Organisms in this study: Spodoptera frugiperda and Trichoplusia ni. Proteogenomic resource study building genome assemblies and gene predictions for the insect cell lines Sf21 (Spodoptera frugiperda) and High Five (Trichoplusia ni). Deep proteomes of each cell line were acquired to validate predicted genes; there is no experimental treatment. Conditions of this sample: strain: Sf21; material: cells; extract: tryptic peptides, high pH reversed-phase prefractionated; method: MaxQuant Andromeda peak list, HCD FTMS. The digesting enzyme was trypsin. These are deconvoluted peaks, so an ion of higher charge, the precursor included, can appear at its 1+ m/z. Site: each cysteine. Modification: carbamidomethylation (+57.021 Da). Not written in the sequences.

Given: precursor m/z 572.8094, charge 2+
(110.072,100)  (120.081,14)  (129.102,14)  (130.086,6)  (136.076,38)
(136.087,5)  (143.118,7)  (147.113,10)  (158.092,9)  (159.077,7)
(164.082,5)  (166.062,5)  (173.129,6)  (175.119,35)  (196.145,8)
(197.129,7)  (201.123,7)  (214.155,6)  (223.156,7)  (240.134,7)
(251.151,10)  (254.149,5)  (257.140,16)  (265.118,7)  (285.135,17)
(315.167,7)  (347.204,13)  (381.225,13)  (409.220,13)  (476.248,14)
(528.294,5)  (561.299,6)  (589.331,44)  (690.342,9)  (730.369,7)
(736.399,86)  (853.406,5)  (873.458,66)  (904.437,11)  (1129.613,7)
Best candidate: ASLHFLETAR 0.99
Precursor mass error: +0.5 ppm
Intensity explained: 73%
Precursor neutral mass: 1143.604 Da
Order not shown by the fragments: A1-S2, T8-A9
Fragment matches: 110.072: imm H, 736.399: y6, 873.458: y7, 589.331: y5, 175.119: y1, 285.135: int. HF, 257.140: int. HF-28, 476.248: y4, 120.081: imm F, 381.225: a4, 409.220: b4, 347.204: y3, 251.151: int. LH, 158.092: y1-17, 159.077: b2, 201.123: int. SL, 223.156: int. LH-28, 173.129: int. SL-28, 254.149: b3-18